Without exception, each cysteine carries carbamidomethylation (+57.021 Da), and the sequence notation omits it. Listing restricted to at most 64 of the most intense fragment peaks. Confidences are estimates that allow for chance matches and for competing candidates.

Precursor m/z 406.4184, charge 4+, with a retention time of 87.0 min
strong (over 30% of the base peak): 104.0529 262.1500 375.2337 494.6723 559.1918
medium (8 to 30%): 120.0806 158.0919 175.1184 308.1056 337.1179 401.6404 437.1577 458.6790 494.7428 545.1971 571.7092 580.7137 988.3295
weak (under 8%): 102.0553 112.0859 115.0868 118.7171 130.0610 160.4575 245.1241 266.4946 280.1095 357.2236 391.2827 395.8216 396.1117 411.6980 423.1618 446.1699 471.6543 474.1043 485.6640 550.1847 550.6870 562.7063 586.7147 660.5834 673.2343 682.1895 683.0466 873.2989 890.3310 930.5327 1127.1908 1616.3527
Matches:
* CFVLDEADEMLSR plus a calcium ion in place of two protons (+37.947 Da), site not determined [highly likely]
Protein: RNA helicase (AXG93_3661s1020, A0A176VKJ8); Residues: 233-245; Taxon: Marchantia polymorpha; Precursor neutral mass: 1621.644 Da
Fragment assignments:
m/z 262.1500: y2+
m/z 375.2337: y3+
m/z 104.0529: imm(M)
m/z 175.1184: y1+
m/z 158.0919: y1-NH3+
m/z 120.0806: imm(F)
m/z 988.3295: b8+
m/z 308.1056: b2+
m/z 245.1241: y2-NH3+
m/z 102.0553: imm(E)
m/z 280.1095: a2+
m/z 673.2343: b5+
m/z 357.2236: y3-H2O+
m/z 112.0859: imm(R-NH3)

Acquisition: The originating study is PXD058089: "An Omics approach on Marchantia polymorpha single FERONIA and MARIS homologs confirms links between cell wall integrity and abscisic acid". Sample organism: Marchantia polymorpha. The sample: run type: fraction series; material: thallus with rhizoids; pooled conditions: Tak-1, Tak-2, Mpfer-1, Mpmri-1; extract: strong cation exchange fractionation; fraction: SCX fraction 7. Protease used: trypsin. Instrument and fragmentation method: Q Exactive Plus, HCD.